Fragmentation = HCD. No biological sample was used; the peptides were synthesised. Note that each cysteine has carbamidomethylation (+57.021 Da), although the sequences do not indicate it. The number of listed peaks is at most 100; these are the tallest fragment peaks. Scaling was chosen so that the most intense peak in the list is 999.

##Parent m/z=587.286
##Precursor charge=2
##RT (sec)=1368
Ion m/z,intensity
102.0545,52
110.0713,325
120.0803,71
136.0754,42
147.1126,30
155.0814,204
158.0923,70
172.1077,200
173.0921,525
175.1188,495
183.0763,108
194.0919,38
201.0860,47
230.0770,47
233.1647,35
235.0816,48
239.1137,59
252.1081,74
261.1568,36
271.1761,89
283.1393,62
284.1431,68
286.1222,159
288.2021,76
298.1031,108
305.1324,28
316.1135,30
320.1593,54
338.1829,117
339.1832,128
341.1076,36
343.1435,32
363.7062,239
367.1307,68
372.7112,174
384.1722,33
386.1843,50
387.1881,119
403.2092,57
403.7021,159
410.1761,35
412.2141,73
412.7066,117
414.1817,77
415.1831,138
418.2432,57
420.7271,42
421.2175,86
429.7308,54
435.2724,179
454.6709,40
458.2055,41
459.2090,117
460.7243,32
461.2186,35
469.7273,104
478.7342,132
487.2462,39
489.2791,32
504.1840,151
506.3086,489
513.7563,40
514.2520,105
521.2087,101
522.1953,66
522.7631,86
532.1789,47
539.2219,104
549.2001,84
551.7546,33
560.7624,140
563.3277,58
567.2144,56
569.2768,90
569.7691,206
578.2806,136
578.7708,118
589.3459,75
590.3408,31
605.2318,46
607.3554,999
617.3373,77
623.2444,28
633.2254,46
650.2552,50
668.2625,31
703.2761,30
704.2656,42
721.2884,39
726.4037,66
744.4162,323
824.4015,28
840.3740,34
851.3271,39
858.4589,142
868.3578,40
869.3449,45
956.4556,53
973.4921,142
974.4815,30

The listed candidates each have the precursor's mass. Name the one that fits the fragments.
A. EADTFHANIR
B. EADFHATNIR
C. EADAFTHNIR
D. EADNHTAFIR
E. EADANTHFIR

Answer D: EADNHTAFIR. Matched b and y ion counts: 9 for A, 9 for B, 9 for C, 16 for D and 10 for E.

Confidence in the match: 0.99
Peak labels: [(102.0545, "a1"), (110.0713, "H immonium"), (120.0803, "F immonium"), (158.0923, "y1-17"), (173.0921, "a2"), (175.1188, "y1"), (183.0763, "b2-18"), (201.0860, "b2"), (230.0770, "DN internal"), (239.1137, "HT internal"), (252.1081, "NH internal"), (271.1761, "y2-17"), (288.2021, "y2"), (298.1031, "b3-18"), (316.1135, "b3"), (320.1593, "TAF internal"), (363.7062, "y6-18^2+"), (372.7112, "y6^2+"), (418.2432, "y3-17"), (420.7271, "y7-18^2+"), (421.2175, "y7-17^2+"), (429.7308, "y7^2+"), (435.2724, "y3"), (478.7342, "y8-17^2+"), (487.2462, "y8^2+"), (489.2791, "y4-17"), (506.3086, "y4"), (513.7563, "y9-18^2+"), (514.2520, "y9-17^2+"), (522.7631, "y9^2+"), (539.2219, "a5"), (549.2001, "b5-18"), (567.2144, "b5"), (578.2806, "prec-18^2+"), (578.7708, "prec-17^2+"), (589.3459, "y5-18"), (607.3554, "y5"), (650.2552, "b6-18"), (668.2625, "b6"), (721.2884, "b7-18"), (726.4037, "y6-18"), (744.4162, "y6"), (858.4589, "y7"), (868.3578, "b8-18"), (869.3449, "b8-17"), (956.4556, "y8-17"), (973.4921, "y8")]